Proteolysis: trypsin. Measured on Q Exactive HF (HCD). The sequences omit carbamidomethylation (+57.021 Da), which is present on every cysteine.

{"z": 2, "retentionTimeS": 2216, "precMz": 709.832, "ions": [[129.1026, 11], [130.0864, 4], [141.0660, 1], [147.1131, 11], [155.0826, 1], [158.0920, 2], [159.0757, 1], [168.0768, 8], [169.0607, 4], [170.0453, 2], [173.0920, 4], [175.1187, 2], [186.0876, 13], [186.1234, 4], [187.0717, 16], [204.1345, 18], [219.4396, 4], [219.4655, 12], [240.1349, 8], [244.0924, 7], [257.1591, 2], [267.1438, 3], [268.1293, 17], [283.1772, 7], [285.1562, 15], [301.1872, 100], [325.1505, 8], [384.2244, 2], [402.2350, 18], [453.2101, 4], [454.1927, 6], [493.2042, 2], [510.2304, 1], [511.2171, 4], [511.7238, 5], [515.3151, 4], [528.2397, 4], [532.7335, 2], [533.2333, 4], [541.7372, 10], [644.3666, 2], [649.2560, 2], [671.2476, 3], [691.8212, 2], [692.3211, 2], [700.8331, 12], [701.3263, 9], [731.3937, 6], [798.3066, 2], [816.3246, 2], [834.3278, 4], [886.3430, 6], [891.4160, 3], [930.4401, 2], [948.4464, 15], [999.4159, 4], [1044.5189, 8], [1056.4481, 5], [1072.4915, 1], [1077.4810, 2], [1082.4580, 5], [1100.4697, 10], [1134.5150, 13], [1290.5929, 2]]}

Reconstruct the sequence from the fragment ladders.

The precursor is at m/z 709.832, its charge is 2+, and its neutral mass is 1417.649 Da.

y-ion ladder, read starting at the C-terminus, from H2O plus a proton (19.018):
y1 147.1131: +128.0953 = K
y2 204.1345: +57.0214 = G
y3 301.1872: +97.0527 = P
y4 402.2350: +101.0478 = T
y5 515.3151: +113.0801 = L/I
y6 644.3666: +129.0515 = E
y7 731.3937: +87.0271 = S
y8 891.4160: +160.0223 = C(+57.02)
y9 948.4464: +57.0304 = G
y10 1077.4810: +129.0346 = E
y11 1134.5150: +57.0340 = G
y13 1290.5929: +156.0779 = tentatively G + V, order unknown
End of the y ladder to MH+: 128.06 = Q

b series (read from the N-terminus; start 1.007, a proton):
b2 186.0876: +185.0803 = tentatively A + N, or G + Q, order unknown
b3 285.1562: +99.0686 = V
b? 528.2397: +243.0835 = tentatively D + Q, or E + N, or G + W, order unknown

Joining the ladders at b 186.0876 and y 1290.5929: 57.02 = G

The peptide comes out as QGVGEGCSELTPGK, calculated mass 1417.651 Da. The masses do not tell L from I, so that choice is not read from the ladders.

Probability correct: 0.99
Identified fragments:
y3	301.1872
y2	204.1345
y4	402.2350
b3-NH3	268.1293
internal GE	187.0717
y9	948.4464
b3	285.1562
b2	186.0876
y11	1134.5150
parent-H2O^2	700.8331
y1	147.1131
y1-H2O	129.1026
b11-H2O	1100.4697
parent-NH3^2	701.3263
b4-NH3	325.1505
b2-H2O	168.0768
y3-H2O	283.1772
internal GEG	244.0924
b9-H2O	886.3430
b5-NH3	454.1927
y7	731.3937
y2-H2O	186.1234
y5	515.3151
b6	528.2397
y1-NH3	130.0864
b10-H2O	999.4159
b6-NH3	511.2171
b2-NH3	169.0607
b5-H2O	453.2101
b7-NH3	671.2476
y8	891.4160
b3-H2O	267.1438
y4-H2O	384.2244
y10	1077.4810
a2	158.0920
y9-H2O	930.4401
y6	644.3666
a3	257.1591
y13	1290.5929
b6-H2O	510.2304
internal PG	155.0826
internal GE-CO	159.0757